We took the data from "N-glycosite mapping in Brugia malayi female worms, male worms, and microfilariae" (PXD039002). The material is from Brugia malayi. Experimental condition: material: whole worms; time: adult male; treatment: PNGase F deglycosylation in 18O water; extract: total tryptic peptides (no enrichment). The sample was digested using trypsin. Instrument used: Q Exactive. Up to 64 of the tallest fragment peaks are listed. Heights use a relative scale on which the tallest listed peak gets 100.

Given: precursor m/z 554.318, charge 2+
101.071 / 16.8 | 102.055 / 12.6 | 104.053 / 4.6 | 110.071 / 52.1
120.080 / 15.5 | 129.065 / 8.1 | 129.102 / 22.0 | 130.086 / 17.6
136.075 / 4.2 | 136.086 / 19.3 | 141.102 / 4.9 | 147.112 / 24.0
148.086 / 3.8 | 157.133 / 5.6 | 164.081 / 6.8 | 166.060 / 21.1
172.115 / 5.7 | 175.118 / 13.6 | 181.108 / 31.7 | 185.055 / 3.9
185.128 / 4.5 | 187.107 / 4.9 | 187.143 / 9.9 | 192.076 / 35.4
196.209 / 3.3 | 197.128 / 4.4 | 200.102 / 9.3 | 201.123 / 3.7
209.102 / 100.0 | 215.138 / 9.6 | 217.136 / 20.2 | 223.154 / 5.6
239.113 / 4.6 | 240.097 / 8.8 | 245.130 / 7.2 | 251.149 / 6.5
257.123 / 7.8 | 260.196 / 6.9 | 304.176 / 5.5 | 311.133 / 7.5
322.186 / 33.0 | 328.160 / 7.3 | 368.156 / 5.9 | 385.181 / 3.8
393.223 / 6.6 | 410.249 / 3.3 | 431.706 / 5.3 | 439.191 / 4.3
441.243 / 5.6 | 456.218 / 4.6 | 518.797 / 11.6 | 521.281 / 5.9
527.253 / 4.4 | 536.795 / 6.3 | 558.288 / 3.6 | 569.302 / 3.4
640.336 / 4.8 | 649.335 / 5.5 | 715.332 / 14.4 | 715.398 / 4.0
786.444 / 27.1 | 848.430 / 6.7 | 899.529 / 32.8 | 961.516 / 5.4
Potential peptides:
* AHLAQQQAIK (prob. 0.99)
Modifications: none
Elemental formula: C48H82N16O14
Theoretical neutral mass: 1106.6196 Da
Matched intensity: 61%
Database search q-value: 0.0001
Source protein: Bm6544 (Bm6544, A0A0I9N4S2)
Organism: Brugia malayi
Residues the ladder does not order: Q7-A8
Ions assigned: 209.10 [b2] | 110.07 [immonium H] | 322.19 [b3] | 899.53 [y8] | 181.11 [a2] | 786.44 [y7] | 147.11 [y1] | 129.10 [y1-H2O] | 130.09 [y1-NH3] | 101.07 [immonium Q] | 518.80 [y9^2] | 200.10 [internal AQ] | 257.12 [internal QQ] | 328.16 [internal AQQ] | 260.20 [y2] | 848.43 [b8] | 393.22 [b4] | 251.15 [internal HL] | 521.28 [b5] | 441.24 [internal LAQQ] | 157.13 [internal LA-CO] | 223.15 [internal HL-CO] | 304.18 [b3-H2O] | 649.34 [b6] | 961.52 [b9] | 456.22 [internal AQQQ] | 185.13 [internal LA] | 385.18 [internal QQQ]